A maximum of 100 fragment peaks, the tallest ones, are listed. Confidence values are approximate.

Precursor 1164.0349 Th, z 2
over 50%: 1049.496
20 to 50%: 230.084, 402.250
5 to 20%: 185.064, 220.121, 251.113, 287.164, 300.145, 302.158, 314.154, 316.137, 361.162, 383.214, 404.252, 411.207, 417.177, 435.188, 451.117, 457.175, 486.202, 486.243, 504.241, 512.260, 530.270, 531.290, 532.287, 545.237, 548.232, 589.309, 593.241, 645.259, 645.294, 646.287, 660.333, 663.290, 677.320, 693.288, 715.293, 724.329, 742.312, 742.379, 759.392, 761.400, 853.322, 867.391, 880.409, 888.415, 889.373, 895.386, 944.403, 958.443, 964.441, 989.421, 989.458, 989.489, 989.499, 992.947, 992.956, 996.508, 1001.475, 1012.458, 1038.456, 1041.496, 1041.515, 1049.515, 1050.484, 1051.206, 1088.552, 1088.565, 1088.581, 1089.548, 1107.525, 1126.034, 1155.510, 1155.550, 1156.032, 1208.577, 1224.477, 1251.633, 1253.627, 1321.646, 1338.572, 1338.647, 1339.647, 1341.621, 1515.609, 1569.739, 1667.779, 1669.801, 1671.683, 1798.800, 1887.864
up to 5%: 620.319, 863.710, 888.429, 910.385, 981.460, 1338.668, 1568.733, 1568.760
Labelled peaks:
* 402.250 = y3
* 531.290 = y4
* 660.333 = y5
* 759.392 = y6
* 888.429 = y7
* 989.489 = y8
* 1088.552 = y9
* 1251.633 = y10
* 1338.647 = y11
* 1568.733 = y13
* 1669.801 = y14
* 1049.496 = y18^2
* 989.421 = b9
* 1338.572 = b12
* 742.379 = y6-NH3
* 1321.646 = y11-NH3
* 742.312 = b7-NH3
* 1155.510 = parent-NH3^2
* 1339.647 = y11 isotope
* 1569.739 = y13 isotope
Proposed sequence: DNPPSFTETSYVTEVEENRI (confidence 0.99)
Theoretical neutral mass: 2326.0601 Da
Intensity explained: 29%
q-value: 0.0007
Measured neutral mass: 2326.055 Da

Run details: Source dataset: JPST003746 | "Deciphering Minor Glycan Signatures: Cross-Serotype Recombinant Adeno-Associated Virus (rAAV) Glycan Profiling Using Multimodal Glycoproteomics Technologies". Recorded for this sample: organism: adeno-associated virus (recombinant vector); strain: AAV serotype 5; material: purified recombinant AAV vector preparation. Cleaved with Asp-N. Measurements were performed with timsTOF fleX MALDI-2 as the instrument.